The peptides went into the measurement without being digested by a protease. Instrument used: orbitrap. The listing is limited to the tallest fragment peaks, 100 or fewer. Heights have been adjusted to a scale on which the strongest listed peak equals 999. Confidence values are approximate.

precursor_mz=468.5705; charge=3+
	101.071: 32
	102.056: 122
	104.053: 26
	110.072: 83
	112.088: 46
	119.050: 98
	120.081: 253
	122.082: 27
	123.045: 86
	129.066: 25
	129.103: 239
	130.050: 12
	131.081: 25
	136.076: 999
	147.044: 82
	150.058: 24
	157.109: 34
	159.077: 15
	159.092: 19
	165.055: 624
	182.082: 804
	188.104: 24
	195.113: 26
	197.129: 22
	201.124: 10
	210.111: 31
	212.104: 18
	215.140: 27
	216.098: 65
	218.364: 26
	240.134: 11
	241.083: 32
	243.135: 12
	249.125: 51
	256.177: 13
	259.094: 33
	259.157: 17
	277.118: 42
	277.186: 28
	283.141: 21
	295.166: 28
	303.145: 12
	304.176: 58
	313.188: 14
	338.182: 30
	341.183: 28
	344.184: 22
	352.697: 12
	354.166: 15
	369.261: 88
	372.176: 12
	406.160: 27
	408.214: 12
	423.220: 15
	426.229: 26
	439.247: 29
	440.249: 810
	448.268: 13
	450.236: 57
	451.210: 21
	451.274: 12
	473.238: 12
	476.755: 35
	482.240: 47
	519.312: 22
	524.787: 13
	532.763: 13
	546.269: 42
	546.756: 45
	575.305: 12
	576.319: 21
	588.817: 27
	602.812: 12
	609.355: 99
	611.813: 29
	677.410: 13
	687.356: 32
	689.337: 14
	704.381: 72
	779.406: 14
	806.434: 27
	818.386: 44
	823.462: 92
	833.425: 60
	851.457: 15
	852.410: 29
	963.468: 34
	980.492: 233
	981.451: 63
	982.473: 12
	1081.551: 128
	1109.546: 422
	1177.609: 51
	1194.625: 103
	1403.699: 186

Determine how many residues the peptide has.
A total of 10 residues.

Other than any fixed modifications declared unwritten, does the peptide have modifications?
Modifications to report: none.

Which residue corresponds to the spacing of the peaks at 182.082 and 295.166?
The match is leucine or isoleucine (L/I): gap 113.084, residue mass 113.084.

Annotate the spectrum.
- y1, 182.082
- y2, 295.166
- b3, 448.268
- b4, 576.319
- b5, 704.381
- b5++, 352.697
- b6, 851.457
- b6++, 426.229
- b7, 980.492
- b8, 1109.546
- b9++, 611.813
- b5-NH3, 687.356
- b5-NH3++, 344.184
- b7-NH3, 963.468
- b7-NH3++, 482.240
- b8-H2O++, 546.269
- b8-NH3++, 546.756
- b9-H2O++, 602.812
- a6, 823.462
- a8, 1081.551
- parent, 1403.699
- EL-CO internal, 215.140
- EE-H2O internal, 241.083
- EL internal, 243.135
- FE-CO internal, 249.125
- EE internal, 259.094
- FE internal, 277.118
- EEL-H2O internal, 354.166
- EEL internal, 372.176
- FEE internal, 406.160
- Imm-Q, 101.071
- Imm-E, 102.056
- Imm-R-NH3, 112.088
- Imm-F, 120.081
- Imm-Y, 136.076

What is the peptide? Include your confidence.
KYRQQFEELY
Chance of being right: 99%
Other candidates: none found

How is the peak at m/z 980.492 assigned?
m/z 980.492 = b7; the first 7 residues (KYRQQFE), charge 1+.

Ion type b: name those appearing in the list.
b3, b4, b5, b6, b7, b8 and b9.